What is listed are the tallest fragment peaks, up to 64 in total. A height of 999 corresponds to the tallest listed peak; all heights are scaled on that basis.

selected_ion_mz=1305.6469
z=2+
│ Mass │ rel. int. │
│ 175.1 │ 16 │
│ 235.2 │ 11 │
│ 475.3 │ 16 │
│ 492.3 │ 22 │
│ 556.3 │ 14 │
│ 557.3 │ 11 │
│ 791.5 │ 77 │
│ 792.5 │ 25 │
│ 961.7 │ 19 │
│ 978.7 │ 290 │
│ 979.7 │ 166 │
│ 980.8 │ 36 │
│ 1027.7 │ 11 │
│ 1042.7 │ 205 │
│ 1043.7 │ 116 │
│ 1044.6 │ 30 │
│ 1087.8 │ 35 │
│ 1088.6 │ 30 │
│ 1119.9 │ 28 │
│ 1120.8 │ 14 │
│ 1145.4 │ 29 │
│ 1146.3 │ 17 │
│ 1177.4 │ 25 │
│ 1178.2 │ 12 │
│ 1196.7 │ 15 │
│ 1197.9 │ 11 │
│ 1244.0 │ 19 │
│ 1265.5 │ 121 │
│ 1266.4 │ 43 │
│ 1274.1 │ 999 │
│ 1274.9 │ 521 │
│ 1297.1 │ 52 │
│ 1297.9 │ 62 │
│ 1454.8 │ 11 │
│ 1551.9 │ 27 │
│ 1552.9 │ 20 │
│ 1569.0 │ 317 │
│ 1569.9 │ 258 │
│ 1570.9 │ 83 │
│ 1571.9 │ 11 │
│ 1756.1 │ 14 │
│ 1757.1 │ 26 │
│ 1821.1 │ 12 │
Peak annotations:
175.1 y1 +R
556.3 y4 +PHM[+15.9949]
1042.7 y8
1119.9 y18^2
1177.4 y19^2 +D
791.5 b6
1569.0 b13
1145.4 b19^2
1551.9 b13-NH3
1043.7 y8 isotope
1552.9 b13-NH3 isotope
1569.9 b13 isotope
Leading candidate: KEDRFDVHQLANDPYLLPHM[+15.9949]R
Estimated probability: 0.90
Elemental formula: C115H176N34O34S
Mass error: -0.6 ppm
Bond coverage: 7 of 20
Protein match: Serine/threonine-protein kinase tousled-like 1 (TLK1, Q9UKI8)
Residues: 719-739
Order not shown by the fragments: K1-E2, R4-D6, V7-D13, P14-L17, P18-H19

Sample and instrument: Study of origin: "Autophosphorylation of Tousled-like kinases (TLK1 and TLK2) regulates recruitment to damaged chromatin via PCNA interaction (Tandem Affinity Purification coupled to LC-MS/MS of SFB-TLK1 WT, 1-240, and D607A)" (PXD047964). Sampled organism(s): Homo sapiens. Proteins were subjected to digestion with trypsin. The measurements were made on Orbitrap Fusion Lumos. Expect fragment mass errors of up to 0.5 m/z.